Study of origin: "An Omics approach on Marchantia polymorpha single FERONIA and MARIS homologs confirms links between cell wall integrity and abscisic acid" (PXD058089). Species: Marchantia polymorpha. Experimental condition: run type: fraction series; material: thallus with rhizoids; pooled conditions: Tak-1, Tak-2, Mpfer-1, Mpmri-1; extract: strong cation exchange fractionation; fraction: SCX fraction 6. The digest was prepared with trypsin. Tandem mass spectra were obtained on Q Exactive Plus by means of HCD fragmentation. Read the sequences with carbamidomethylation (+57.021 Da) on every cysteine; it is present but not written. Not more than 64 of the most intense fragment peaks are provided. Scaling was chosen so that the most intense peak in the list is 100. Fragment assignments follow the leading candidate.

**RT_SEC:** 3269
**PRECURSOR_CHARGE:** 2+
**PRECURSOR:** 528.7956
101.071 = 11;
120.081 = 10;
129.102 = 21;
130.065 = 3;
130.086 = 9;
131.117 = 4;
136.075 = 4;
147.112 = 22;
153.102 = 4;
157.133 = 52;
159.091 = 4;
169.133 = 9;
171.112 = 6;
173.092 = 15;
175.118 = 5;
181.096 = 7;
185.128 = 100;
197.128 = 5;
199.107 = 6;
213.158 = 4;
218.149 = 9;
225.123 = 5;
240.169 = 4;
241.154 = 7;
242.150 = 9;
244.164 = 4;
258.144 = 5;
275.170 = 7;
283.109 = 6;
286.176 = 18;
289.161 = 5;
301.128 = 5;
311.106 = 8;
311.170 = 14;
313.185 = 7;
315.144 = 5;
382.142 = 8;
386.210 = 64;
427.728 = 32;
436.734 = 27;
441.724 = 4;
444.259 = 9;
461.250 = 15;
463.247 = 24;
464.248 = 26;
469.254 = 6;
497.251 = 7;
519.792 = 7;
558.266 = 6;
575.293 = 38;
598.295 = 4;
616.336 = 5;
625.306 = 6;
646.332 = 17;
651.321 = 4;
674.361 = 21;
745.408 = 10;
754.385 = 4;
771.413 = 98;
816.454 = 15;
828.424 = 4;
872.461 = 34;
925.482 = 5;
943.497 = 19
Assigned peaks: y1 at 147.112, y2 at 275.170, y3 at 461.250, y4 at 575.293, y5 at 674.361, y6 at 771.413, y6 2+ at 386.210, y7 at 872.461, y7 2+ at 436.734, y8 at 943.497, b2 at 185.128, b3 at 286.176, y1-H2O at 129.102, y1-NH3 at 130.086, y2-NH3 at 258.144, y4-NH3 at 558.266, y6-NH3 at 754.385, y7-H2O 2+ at 427.728, y8-H2O at 925.482, y8-H2O 2+ at 463.247, a2 at 157.133, parent-H2O 2+ at 519.792, int. PV-CO at 169.133, int. TP-CO at 171.112, int. AT at 173.092, int. TP-H2O at 181.096, int. PV at 197.128, int. TP at 199.107, int. NW at 301.128, int. PVN at 311.170, int. WQ at 315.144, int. PVNW at 497.251, int. PVNWQ at 625.306, imm Q at 101.071, imm W at 159.091
Candidate: IATPVNWQK 0.99
Elemental formula: C49H77N13O13 | Precursor mass error: +0.3 ppm | Bonds covered: 8 of 8 | Protein: Peroxiredoxin (AXG93_1487s1140, A0A176WN47) | Species: Marchantia polymorpha